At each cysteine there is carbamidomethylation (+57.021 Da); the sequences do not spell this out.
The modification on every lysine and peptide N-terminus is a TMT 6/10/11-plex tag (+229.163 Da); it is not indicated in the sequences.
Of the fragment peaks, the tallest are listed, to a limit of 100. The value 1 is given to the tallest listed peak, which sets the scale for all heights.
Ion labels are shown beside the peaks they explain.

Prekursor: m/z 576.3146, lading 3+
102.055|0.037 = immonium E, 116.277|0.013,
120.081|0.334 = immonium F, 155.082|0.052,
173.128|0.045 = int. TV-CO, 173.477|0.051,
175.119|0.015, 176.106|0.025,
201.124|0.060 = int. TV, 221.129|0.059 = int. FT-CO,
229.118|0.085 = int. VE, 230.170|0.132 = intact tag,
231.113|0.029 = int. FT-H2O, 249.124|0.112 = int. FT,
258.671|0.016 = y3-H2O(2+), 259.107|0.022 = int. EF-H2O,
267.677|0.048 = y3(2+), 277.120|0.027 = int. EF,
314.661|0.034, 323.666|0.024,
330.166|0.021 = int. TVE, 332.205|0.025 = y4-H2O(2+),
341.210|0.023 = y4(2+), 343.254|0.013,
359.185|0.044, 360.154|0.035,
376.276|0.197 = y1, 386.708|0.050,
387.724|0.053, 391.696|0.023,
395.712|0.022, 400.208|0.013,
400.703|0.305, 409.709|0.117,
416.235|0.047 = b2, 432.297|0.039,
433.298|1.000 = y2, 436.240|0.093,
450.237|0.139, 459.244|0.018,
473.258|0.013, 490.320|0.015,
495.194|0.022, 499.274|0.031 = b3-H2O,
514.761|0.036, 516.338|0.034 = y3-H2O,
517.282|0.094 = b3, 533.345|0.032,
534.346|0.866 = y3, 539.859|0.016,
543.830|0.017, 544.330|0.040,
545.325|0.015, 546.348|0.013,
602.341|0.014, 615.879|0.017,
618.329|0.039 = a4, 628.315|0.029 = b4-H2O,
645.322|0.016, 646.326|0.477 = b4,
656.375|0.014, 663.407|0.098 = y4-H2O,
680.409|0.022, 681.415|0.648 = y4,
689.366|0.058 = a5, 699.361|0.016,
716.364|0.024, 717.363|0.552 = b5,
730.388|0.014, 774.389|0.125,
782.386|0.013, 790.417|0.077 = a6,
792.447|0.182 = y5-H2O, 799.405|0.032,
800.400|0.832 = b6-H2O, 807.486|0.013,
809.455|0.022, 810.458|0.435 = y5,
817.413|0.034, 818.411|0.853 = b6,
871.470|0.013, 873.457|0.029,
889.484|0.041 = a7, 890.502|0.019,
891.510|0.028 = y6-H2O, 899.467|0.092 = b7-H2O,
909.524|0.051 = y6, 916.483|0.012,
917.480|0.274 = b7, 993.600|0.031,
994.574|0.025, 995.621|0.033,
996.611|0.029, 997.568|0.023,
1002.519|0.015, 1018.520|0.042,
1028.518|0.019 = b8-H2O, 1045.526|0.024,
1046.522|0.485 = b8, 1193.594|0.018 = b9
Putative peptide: GETEATVEFTGK
Certainty: almost certain
Competing matches: none
Theoretical neutral mass: 1725.9191 Da
Cleavages seen: 10 of 11
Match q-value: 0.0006
Order not fixed by the main ion series: G1-E2

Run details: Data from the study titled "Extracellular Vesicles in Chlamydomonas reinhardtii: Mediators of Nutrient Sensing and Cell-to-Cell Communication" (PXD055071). Organism: Chlamydomonas reinhardtii. Recorded for this sample: material: extracellular vesicles from culture medium. Protease: trypsin. Recorded with HCD fragmentation (instrument: Orbitrap Fusion).